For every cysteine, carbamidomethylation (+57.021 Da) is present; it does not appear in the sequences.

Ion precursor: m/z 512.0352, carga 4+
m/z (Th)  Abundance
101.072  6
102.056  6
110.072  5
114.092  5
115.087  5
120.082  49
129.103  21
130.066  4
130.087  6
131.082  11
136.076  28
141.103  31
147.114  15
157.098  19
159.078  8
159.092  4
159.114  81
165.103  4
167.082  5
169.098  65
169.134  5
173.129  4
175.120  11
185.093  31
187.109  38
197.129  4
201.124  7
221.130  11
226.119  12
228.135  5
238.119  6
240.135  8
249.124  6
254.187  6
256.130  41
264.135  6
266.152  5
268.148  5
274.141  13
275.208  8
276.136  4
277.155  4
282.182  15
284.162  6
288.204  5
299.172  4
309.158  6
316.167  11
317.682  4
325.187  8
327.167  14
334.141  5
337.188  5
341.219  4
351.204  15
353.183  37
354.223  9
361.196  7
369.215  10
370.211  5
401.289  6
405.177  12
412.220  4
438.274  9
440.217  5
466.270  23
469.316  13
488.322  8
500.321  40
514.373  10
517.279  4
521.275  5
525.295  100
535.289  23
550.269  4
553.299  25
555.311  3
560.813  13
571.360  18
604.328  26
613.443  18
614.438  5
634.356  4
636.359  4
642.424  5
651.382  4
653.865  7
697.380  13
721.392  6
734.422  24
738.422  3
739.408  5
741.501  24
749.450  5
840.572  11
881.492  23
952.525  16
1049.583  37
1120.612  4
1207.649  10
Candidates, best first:
  PSPAISVSVSAPAFYAPQKK: 0.99
Modified residues: none; Molecular formula: C95H149N23O27; Mass error: +6.0 ppm; Share of listed intensity explained: 76%; Protein's organism: Homo sapiens; Neutral mass: 2044.112 Da
Labelled peaks:
101.072 → immonium Q
120.082 → immonium F
129.103 → y(1)-H2O
130.087 → y(1)-NH3
131.082 → internal SA-CO
136.076 → immonium Y
141.103 → internal PA-CO
147.114 → y(1)
157.098 → a(2)
159.078 → internal SA
159.114 → internal SV-CO
167.082 → b(2)-H2O
169.098 → internal PA
173.129 → internal IS-CO
185.093 → b(2)
187.109 → internal SV
201.124 → internal IS
226.119 → internal PQ
238.119 → internal SPA-H2O
240.135 → internal APA
256.130 → internal SPA
264.135 → b(3)-H2O
274.141 → internal SVS
275.208 → y(2)
282.182 → internal PAI
316.167 → internal PAF
325.187 → a(4)
327.167 → internal SAPA
353.183 → b(4)
369.215 → internal SPAI
438.274 → a(5)
466.270 → b(5)
500.321 → y(4)
525.295 → y(9)^2
535.289 → b(6)-H2O
550.269 → internal PAFYA
553.299 → b(6)
560.813 → y(10)^2
571.360 → y(5)
604.328 → y(11)^2
634.356 → b(7)-H2O
653.865 → y(12)^2
697.380 → y(13)^2
721.392 → b(8)-H2O
734.422 → y(6)
739.408 → b(8)
881.492 → y(7)
952.525 → y(8)
1049.583 → y(9)
1120.612 → y(10)
1207.649 → y(11)

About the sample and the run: This one is from Homo sapiens. Experimental condition: material: cell line; strain: TYKNU. The digest was prepared with trypsin. Tandem mass spectra were obtained by HCD.